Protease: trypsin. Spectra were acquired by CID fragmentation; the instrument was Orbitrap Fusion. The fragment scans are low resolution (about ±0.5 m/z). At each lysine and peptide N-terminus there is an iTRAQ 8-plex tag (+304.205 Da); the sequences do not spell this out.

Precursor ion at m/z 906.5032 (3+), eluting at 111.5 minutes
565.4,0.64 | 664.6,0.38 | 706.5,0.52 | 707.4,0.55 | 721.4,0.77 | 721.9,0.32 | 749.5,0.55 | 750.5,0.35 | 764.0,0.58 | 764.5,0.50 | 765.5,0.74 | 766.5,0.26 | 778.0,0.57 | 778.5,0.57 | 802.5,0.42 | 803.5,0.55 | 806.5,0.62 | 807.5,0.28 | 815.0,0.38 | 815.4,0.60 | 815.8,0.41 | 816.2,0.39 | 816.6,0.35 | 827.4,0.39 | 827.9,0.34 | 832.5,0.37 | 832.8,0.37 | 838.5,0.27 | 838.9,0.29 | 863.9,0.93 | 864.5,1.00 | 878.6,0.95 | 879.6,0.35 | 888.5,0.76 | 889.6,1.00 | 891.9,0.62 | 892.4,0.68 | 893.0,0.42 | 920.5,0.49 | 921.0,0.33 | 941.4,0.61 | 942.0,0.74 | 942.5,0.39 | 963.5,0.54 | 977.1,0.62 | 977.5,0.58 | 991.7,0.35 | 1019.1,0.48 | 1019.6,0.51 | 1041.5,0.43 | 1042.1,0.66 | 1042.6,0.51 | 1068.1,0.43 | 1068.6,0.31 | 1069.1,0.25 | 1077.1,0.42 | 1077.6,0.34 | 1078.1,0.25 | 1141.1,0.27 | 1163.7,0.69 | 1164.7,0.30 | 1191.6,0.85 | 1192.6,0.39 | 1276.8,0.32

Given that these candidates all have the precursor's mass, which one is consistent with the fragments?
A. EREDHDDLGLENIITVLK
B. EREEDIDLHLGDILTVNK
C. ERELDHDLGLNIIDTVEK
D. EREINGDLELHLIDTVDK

The answer is B, EREEDIDLHLGDILTVNK. Count the b and y ions that match: 8 for A, 18 for B, 3 for C and 2 for D.

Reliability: 99%
Assigned peaks:
y2: 565.4
y3: 664.6
y10 2+: 707.4
b9 2+: 721.4
y11 2+: 764.0
y4: 765.5
y4 isotope: 766.5
b10 2+: 778.0
b11 2+: 806.5
b12 2+: 863.9
y5: 878.6
y5 isotope: 879.6
b13 2+: 920.5
b5: 963.5
b14 2+: 977.1
y6: 991.7
b16 2+: 1077.1
y8: 1163.7
y8 isotope: 1164.7
b7: 1191.6
b7 isotope: 1192.6
y9: 1276.8